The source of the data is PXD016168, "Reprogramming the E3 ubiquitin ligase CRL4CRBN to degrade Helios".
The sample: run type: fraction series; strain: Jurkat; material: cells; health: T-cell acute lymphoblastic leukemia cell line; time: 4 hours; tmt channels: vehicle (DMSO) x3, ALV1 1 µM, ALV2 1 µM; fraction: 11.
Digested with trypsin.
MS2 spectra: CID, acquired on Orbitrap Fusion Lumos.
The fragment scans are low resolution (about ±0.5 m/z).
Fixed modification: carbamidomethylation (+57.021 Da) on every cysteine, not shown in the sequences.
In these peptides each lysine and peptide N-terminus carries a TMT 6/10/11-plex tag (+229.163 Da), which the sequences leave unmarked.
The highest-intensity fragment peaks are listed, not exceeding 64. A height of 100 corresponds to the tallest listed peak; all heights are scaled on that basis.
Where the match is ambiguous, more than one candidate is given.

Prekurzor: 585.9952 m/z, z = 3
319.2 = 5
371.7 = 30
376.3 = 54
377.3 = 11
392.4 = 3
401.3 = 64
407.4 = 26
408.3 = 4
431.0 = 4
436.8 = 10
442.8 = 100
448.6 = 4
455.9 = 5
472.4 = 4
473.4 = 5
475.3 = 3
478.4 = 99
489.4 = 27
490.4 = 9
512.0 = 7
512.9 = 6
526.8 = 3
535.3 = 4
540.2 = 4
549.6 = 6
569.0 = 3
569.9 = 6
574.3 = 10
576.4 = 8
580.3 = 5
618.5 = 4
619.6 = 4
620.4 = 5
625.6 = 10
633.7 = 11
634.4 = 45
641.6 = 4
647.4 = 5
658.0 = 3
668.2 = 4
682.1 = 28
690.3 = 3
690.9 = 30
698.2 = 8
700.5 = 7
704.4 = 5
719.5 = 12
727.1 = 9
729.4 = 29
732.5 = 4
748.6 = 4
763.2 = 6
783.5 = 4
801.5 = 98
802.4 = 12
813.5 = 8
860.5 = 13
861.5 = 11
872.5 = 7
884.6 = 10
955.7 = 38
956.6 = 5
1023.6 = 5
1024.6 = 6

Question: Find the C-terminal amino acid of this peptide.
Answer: That is arginine (R).

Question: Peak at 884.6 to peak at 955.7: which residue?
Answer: The residue mass of alanine (A) is 71.0, which matches the gap of 71.1.

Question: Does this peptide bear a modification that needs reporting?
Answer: Negative.

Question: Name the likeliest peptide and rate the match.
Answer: AVWGGLAAPGASLGSGR (99%)

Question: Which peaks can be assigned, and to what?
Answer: 319.2 -> y3; 376.3 -> y4; 377.3 -> y4 isotope; 401.3 -> y9 2+; 407.4 -> b6 2+; 436.8 -> y10 2+; 442.8 -> b7 2+; 478.4 -> b8 2+; 489.4 -> y5; 490.4 -> y5 isotope; 576.4 -> y6; 625.6 -> b12-H2O 2+ or b4-H2O; 634.4 -> b12 2+; 647.4 -> y7; 682.1 -> b13-H2O 2+; 690.9 -> b13 2+; 700.5 -> b5; 704.4 -> y8; 719.5 -> b14 2+ or y16-H2O 2+; 801.5 -> y9; 802.4 -> y9 isotope; 813.5 -> b6; 872.5 -> y10; 884.6 -> b7; 955.7 -> b8; 956.6 -> b8 isotope

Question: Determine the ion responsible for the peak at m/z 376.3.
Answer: You are looking at y4 at m/z 376.3, which corresponds to the last 4 residues (GSGR), charge 1+.

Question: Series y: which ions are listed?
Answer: y3, y4, y5, y6, y7, y8, y9 and y10.

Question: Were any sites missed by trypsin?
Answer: The peptide contains none.

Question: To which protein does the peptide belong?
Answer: tRNA (guanosine(18)-2'-O)-methyltransferase TARBP1 (TARBP1, Q13395), residues 209 to 225.